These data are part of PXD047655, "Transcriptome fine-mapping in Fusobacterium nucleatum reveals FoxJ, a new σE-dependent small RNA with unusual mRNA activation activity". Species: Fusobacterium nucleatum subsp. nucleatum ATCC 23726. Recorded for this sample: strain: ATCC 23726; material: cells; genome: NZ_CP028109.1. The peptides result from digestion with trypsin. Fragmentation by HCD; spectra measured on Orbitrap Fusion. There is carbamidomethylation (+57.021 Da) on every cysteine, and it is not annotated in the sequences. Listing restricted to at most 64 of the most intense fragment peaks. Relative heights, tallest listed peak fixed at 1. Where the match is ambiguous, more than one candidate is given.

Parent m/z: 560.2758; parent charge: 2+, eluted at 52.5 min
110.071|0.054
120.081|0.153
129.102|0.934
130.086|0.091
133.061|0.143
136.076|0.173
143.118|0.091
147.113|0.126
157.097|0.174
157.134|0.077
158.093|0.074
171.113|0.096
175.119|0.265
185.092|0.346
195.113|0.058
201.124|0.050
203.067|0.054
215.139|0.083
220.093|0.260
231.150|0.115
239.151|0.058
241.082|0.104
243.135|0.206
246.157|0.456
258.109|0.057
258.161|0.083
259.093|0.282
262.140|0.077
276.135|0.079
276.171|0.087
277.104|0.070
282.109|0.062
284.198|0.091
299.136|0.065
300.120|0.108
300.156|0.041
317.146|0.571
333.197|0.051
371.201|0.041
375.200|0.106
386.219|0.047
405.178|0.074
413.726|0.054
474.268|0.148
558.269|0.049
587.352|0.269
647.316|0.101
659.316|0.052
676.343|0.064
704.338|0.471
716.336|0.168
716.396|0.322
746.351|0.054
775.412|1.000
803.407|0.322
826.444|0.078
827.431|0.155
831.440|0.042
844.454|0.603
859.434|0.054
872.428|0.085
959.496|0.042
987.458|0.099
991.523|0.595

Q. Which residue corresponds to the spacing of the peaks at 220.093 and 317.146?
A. For a gap of 97.053, the match is proline (P), with residue mass 97.053.

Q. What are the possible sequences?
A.
1. VRDFEGVPSN: 0.99

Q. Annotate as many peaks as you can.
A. 775.412 = a7; 317.146 = y3; 704.338 = b6; 803.407 = b7; 220.093 = y2; 120.081 = imm. F; 133.061 = y1; 300.120 = y3-NH3; 647.316 = b5; 299.136 = y3-H2O; 676.343 = a6; 239.151 = b2-NH3; 203.067 = y2-NH3; 371.201 = b3

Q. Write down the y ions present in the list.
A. y1, y2 and y3.